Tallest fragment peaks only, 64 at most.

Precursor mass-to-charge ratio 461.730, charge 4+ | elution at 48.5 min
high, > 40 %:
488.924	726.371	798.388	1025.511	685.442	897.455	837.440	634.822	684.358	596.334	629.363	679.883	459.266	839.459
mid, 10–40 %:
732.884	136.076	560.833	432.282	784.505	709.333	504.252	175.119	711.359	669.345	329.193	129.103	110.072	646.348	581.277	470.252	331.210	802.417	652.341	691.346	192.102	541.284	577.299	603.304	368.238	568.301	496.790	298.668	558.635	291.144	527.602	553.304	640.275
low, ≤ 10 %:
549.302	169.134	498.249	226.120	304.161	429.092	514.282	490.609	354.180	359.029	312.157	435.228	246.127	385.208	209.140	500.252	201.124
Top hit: YTDPVDKQVSDHQGVR
Certainty: firm
Modifications: none
Formula: C78H122N24O28
Explained intensity: 47%
Bonds covered: 12 of 15
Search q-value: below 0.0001
Protein match: phosphoglucomutase (alpha-D-glucose-1,6-bisphosphate-dependent) (BN1205_033350, A0A0F7USE7)
Position in protein: 551-566
Measured neutral mass: 1842.891 Da
Peak annotations:
m/z 175.119: y1
m/z 331.210: y3
m/z 459.266: y4
m/z 596.334: y5
m/z 298.668: y5++
m/z 711.359: y6
m/z 798.388: y7
m/z 897.455: y8
m/z 1025.511: y9
m/z 385.208: y10+++
m/z 634.822: y11++
m/z 684.358: y12++
m/z 732.884: y13++
m/z 488.924: y13+++
m/z 504.252: y9-H2O++
m/z 568.301: y10-H2O++
m/z 312.157: int(DPV)
m/z 110.072: imm(H)
m/z 136.076: imm(Y)

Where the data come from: Species listed for the study: Homo sapiens and Toxoplasma gondii RH. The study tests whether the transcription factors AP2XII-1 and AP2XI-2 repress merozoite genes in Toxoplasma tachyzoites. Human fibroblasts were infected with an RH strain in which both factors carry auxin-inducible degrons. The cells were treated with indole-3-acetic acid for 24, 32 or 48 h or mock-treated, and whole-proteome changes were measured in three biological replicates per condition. The sample: strain: RH AP2XII-1 mAID / AP2XI-2 mAID; material: infected human foreskin fibroblast cells; genotype: AP2XII-1 and AP2XI-2 conditional double knockdown (auxin-inducible degron); treatment: indole-3-acetic acid (AP2 depletion); time: 48 h; medium: DMEM with 10% fetal bovine serum. The peptides result from digestion with trypsin. Recorded on Q Exactive HF.